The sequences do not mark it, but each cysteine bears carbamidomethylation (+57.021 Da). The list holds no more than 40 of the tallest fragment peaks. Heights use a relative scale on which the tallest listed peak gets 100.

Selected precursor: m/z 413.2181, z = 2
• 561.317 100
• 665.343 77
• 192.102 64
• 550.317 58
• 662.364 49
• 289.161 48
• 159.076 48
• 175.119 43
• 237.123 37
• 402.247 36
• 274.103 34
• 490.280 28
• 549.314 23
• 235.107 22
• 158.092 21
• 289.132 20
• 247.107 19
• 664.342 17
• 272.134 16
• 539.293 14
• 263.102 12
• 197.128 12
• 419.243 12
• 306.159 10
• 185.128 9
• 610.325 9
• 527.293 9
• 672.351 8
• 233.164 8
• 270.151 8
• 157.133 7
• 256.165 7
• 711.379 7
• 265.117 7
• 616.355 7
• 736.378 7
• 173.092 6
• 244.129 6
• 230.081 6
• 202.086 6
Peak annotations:
| m/z | ion |
|---|---|
| 175.119 | y1 |
| 306.159 | y2 |
| 419.243 | y3 |
| 490.280 | y4 |
| 561.317 | y5 |
| 662.364 | y6 |
| 265.117 | b2 |
| 158.092 | y1-NH3 |
| 289.132 | y2-NH3 |
| 247.107 | b2-H2O |
| 237.123 | a2 |
| 244.129 | int TAA |
| 256.165 | int AAI |
Best match: YTAAIMR
Reliability: almost certain
Runners-up: none
Modifications: none
Elemental formula: C36H60N10O10S
Share of listed intensity explained: 38%
Bond coverage: 6 of 6
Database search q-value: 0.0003
Protein match: Isocitrate lyase (PA2634, Q9I0K4)
Protein's organism: Pseudomonas aeruginosa
Neutral mass: 824.422 Da
Order taken from the database: none
Likely also present: SADFIGGR (2+), giving b2 159.076, b3 274.103, y3 289.161, y4 402.247, y5 549.314, y6 664.342

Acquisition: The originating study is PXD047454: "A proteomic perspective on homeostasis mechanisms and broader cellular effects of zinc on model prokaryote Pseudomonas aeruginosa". Sample organism: Pseudomonas aeruginosa PAO1. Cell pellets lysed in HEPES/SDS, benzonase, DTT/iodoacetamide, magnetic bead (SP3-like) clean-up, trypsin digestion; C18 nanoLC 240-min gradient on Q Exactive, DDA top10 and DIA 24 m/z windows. The sample was digested using trypsin. Analysis was carried out on Q Exactive.